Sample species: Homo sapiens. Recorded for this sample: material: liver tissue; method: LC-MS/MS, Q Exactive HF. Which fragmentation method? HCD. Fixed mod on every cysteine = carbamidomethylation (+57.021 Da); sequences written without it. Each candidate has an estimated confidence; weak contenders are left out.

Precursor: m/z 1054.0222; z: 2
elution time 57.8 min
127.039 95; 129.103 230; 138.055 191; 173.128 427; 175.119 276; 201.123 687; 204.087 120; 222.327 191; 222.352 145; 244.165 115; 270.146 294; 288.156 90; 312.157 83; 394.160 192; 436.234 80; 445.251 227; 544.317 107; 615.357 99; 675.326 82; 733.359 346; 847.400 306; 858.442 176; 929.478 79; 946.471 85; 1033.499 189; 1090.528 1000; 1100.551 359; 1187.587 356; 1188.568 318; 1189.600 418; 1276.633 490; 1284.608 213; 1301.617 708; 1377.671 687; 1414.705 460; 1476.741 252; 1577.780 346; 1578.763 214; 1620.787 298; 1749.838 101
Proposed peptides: {"TVVTEYLNSGNANEAVNGVR": "99%"}
Modified residues: none
Elemental formula: C88H143N27O33
Calculated monoisotopic mass: 2106.0342 Da
Intensity explained: 40%
Backbone bonds with an ion: 12 of 19
From protein: Eukaryotic translation initiation factor 4 gamma 2 (EIF4G2, P78344)
Location: 550-569
Protein's organism: Homo sapiens
Peak assignments:
127.039 95 [?]; 129.103 230 [?]; 138.055 191 [?]; 173.128 427 [a2+]; 175.119 276 [y1+]; 201.123 687 [b2+]; 204.087 120 [?]; 222.327 191 [?]; 222.352 145 [?]; 244.165 115 [?]; 270.146 294 [?]; 288.156 90 [?]; 312.157 83 [?]; 394.160 192 [int. TEY]; 436.234 80 [?]; 445.251 227 [y4+]; 544.317 107 [y5+]; 615.357 99 [y6+]; 675.326 82 [?]; 733.359 346 [?]; 847.400 306 [?]; 858.442 176 [y8+]; 929.478 79 [y9+]; 946.471 85 [?]; 1033.499 189 [?]; 1090.528 1000 [?]; 1100.551 359 [y11+]; 1187.587 356 [y12+]; 1188.568 318 [?]; 1189.600 418 [?]; 1276.633 490 [?]; 1284.608 213 [?]; 1301.617 708 [y13+]; 1377.671 687 [?]; 1414.705 460 [y14+]; 1476.741 252 [?]; 1577.780 346 [y15+]; 1578.763 214 [?]; 1620.787 298 [?]; 1749.838 101 [?]